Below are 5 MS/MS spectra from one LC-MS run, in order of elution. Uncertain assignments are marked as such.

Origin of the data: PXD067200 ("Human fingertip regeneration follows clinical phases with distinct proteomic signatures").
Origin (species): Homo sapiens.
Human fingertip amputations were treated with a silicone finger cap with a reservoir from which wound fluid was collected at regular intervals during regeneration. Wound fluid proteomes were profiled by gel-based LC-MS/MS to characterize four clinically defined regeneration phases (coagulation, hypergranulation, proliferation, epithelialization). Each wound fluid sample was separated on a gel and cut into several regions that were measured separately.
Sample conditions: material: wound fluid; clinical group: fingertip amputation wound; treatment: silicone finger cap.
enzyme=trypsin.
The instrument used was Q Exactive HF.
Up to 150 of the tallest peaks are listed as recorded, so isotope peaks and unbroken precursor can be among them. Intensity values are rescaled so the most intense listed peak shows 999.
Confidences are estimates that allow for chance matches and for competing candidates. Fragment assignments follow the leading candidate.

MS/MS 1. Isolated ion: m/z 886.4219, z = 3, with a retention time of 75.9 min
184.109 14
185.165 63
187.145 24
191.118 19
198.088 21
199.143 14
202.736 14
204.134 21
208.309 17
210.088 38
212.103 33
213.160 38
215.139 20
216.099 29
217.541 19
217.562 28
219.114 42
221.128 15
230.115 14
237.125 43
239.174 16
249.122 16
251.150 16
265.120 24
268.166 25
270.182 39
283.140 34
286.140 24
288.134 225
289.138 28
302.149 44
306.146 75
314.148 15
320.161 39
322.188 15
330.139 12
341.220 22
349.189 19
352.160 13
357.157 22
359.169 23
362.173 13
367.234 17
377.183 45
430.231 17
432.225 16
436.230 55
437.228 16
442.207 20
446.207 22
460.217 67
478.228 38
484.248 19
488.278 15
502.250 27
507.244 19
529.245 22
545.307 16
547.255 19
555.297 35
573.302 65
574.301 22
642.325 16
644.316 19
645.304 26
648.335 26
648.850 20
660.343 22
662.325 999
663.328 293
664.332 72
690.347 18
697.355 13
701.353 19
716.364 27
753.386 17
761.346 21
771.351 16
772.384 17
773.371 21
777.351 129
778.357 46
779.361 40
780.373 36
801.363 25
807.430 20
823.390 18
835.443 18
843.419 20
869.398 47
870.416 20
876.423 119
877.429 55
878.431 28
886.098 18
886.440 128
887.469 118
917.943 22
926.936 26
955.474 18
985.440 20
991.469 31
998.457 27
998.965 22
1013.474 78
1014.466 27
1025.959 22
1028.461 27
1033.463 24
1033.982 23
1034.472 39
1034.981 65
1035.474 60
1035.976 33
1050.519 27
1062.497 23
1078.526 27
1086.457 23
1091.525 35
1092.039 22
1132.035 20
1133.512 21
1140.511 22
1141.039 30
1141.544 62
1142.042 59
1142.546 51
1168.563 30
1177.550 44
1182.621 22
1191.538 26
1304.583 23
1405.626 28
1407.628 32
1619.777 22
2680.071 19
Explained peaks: 662.325 [b6], 663.328 [b6 13C], 288.134 [b3-H2O], 777.351 [y6], 876.423 [y7], 1013.474 [y8], 306.146 [b3], 664.332 [b6 13C2], 436.230 [y3], 877.429 [y7 13C], 778.357 [y6 13C], 779.361 [y6 13C2], 283.140 [y4^2+], 991.469 [b9], 878.431 [y7 13C2], 289.138 [b3-H2O 13C], 998.457 [b17^2+], 645.304 [y5-NH3], 998.965 [b17^2+ 13C], 507.244 [y8^2+], 644.316 [b6-H2O], 547.255 [y4-H2O], 249.122 [internal TF], 251.150 [internal LH], 322.188 [y2], 221.128 [internal TF-CO], 352.160 [internal HVD]
Likeliest peptide: GTFS[Formyl]QLSELHC[Carbamidomethyl]DKLHVDPENFR, 25%; GTFSQLS[Formyl]ELHC[Carbamidomethyl]DKLHVDPENFR, 15%; something else, 60%
The site of the modification is ambiguous.

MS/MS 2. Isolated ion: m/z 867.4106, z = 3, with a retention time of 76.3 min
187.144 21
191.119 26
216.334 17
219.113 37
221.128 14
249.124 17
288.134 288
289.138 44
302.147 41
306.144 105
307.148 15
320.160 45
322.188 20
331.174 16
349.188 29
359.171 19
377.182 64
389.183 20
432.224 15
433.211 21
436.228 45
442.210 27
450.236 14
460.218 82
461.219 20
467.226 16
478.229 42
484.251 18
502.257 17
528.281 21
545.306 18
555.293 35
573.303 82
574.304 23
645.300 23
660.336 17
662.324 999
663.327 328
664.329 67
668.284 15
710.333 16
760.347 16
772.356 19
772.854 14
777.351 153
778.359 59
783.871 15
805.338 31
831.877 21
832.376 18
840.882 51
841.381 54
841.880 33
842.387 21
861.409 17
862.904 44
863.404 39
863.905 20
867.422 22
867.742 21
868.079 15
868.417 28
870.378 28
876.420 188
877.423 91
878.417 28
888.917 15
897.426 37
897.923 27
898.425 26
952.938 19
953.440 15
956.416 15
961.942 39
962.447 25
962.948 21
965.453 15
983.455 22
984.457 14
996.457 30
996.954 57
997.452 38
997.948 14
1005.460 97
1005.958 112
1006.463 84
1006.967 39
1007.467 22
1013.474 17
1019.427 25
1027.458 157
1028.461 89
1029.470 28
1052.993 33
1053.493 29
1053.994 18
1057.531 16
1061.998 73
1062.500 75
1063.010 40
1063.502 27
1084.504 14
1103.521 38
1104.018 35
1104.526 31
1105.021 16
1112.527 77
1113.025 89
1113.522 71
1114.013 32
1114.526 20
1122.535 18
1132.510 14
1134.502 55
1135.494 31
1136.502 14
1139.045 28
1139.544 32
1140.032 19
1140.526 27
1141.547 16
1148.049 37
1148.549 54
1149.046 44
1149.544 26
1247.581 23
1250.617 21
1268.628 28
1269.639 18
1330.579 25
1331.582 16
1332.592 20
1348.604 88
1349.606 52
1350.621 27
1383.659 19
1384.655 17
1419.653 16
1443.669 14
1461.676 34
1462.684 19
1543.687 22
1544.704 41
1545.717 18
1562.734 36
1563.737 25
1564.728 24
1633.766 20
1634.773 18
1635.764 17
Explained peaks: 662.324 [y5], 663.327 [y5 13C], 288.134 [internal FAS-H2O], 876.420 [y7], 1027.458 [y16^2+], 777.351 [y6], 306.144 [internal FAS], 877.423 [y7 13C], 664.329 [y5 13C2], 377.182 [internal AFAS], 778.359 [y6 13C], 436.228 [y3], 862.904 [b15^2+], 289.138 [internal FAS-H2O 13C], 863.404 [b15^2+ 13C], 996.457 [y8-NH3], 1140.526 [b20^2+ 13C], 645.300 [y5-NH3], 389.183 [y6^2+], 322.188 [y2], 863.905 [b15^2+ 13C2], 1140.032 [b20^2+], 861.409 [parent-H2O^3+], 1013.474 [y8], 467.226 [internal SELH], 307.148 [internal FAS 13C]
Likeliest peptide: GAFASLSELHC[Carbamidomethyl]DK[Carboxymethyl]LHVDPENFR, 35%; something else, 65%

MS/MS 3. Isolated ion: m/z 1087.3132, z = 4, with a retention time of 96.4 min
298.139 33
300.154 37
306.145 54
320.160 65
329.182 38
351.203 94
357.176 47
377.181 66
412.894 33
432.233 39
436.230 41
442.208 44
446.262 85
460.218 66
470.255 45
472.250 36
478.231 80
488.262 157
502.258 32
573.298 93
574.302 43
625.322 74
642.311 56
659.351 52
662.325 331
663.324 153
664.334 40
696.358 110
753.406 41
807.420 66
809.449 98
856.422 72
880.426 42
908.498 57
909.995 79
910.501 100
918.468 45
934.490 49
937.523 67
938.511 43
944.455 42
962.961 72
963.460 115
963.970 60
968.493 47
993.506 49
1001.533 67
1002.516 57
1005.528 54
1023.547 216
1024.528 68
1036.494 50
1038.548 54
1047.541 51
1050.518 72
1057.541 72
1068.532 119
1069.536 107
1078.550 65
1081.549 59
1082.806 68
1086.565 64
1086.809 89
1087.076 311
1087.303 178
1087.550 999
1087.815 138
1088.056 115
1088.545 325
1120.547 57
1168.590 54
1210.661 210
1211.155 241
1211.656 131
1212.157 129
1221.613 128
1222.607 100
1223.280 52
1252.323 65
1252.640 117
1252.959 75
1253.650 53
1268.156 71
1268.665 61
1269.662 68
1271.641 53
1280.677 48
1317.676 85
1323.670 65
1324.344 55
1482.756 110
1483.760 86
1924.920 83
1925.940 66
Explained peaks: 1211.155 [y21^2+ 13C], 1210.661 [y21^2+], 488.262 [y4], 1211.656 [y21^2+ 13C2], 1212.157 [y21^2+ 13C3], 1068.532 [y9], 963.460 [b17^2+ 13C], 696.358 [y6], 1069.536 [y9 13C], 809.449 [y7], 351.203 [y3], 573.298 [b6-H2O], 1086.809 [parent^4+], 1317.676 [y23^2+], 1924.920 [b17], 478.231 [b5], 625.322 [y5], 962.961 [b17^2+], 1057.541 [b10], 1268.156 [y22^2+], 460.218 [b5-H2O], 1925.940 [b17 13C], 377.181 [b4], 320.160 [internal TFA], 1268.665 [y22^2+ 13C], 908.498 [y8], 642.311 [b17^3+], 306.145 [b3], 1280.677 [y11], 574.302 [b6-H2O 13C]
Likeliest peptide: GTFATLSELHC[Carbamidomethyl]DKLHVDPENFRLLGNVLVC[Carbamidomethyl]VLAHHFGK as its M+2 isotope, 90%
Matched intensity: 32%; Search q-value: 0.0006; From protein: Hemoglobin subunit beta (HBB, P68871); Organism: Homo sapiens

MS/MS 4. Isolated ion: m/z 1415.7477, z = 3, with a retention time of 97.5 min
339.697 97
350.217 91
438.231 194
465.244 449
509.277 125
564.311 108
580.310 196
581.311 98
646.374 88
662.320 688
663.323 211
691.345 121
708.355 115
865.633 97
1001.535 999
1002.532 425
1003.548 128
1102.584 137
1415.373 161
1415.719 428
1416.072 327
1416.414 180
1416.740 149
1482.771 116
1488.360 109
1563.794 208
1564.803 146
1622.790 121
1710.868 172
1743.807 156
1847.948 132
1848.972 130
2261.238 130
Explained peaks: 1001.535 [y9], 465.244 [b4], 1002.532 [y9 13C], 1563.794 [y14], 580.310 [y5], 438.231 [y3], 1710.868 [y15], 1564.803 [y14 13C], 1102.584 [y10], 1847.948 [y16], 509.277 [y4], 691.345 [b6], 708.355 [y6], 564.311 [internal PPVQAA], 581.311 [y5 13C], 350.217 [b3]
Likeliest peptide: LHVDPENFRLLGNVLVC[Carbamidomethyl]VLAHHFGKEFTPPVQAAYQK as its M+1 isotope, 85%; something else, 15%
Matched intensity: 53%; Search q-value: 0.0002; From protein: Hemoglobin subunit beta (HBB, P68871); Organism: Homo sapiens

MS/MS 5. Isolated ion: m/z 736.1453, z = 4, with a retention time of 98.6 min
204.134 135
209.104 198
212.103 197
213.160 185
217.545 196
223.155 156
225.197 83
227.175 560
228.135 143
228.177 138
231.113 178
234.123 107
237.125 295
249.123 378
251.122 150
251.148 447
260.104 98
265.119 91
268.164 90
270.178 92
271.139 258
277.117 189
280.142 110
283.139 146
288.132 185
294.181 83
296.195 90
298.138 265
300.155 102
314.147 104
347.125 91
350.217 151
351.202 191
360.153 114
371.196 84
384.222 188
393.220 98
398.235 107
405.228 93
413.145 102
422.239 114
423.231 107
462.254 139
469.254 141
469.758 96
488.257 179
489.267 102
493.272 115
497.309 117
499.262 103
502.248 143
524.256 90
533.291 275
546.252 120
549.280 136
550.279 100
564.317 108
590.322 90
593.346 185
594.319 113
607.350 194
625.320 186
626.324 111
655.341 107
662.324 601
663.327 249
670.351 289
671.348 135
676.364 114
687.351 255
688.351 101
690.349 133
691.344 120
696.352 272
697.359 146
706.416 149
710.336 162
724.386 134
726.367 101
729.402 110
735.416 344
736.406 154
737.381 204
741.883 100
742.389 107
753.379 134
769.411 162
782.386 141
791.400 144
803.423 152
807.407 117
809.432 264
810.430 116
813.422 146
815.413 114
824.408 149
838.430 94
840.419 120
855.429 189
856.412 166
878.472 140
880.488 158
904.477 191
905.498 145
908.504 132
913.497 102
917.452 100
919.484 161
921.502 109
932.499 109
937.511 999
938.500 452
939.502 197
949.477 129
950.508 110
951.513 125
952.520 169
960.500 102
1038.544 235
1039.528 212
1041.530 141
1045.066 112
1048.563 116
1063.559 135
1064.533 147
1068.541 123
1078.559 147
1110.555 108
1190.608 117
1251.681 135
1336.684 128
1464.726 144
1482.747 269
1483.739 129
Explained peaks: none made
Likeliest peptide: no confident match